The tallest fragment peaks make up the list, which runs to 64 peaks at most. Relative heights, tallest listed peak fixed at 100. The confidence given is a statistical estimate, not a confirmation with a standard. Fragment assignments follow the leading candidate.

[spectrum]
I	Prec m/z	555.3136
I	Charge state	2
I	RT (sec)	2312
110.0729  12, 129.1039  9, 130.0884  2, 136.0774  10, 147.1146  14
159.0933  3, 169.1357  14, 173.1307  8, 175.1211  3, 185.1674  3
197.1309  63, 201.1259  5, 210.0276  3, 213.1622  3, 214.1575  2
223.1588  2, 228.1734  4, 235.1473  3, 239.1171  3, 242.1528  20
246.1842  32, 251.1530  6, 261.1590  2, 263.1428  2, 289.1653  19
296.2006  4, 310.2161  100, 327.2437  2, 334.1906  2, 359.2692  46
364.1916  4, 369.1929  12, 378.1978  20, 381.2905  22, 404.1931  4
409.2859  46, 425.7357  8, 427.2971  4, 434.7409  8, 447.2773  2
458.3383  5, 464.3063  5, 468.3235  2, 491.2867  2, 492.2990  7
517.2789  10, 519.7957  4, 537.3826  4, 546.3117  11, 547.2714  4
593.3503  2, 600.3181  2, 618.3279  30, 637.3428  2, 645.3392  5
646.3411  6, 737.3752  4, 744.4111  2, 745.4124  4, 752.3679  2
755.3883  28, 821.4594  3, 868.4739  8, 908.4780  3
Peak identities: 110.07 [immonium H]; 175.12 [y1]; 214.16 [a3]; 242.15 [b3]; 289.17 [y3]; 369.19 [y7-H2O²⁺]; 378.20 [y7²⁺]; 404.19 [y4]; 425.74 [y8-H2O²⁺]; 434.74 [y8²⁺]; 464.31 [a5]; 491.29 [y9²⁺]; 492.30 [b5]; 517.28 [y5]; 519.80 [y10²⁺]; 546.31 [prec-H2O²⁺]; 593.35 [b6]; 600.32 [y6-H2O]; 618.33 [y6]; 737.38 [y7-H2O]; 755.39 [y7]; 821.46 [b8]; 868.47 [y8]
Call: AGILHTIDGGR
Assignment confidence: confident
Calculated monoisotopic mass: 1108.5989 Da
Precursor mass error: +12.4 ppm
Intensity explained: 33%
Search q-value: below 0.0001
Observed mass: 1108.613 Da
Order not shown by the fragments: none

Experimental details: Conditions of this sample: material: bacterial cells; medium: meat simulation medium; time: exponential growth phase. The proteins were cleaved with trypsin. Precursors were fragmented using HCD; instrument: Q Exactive HF-X.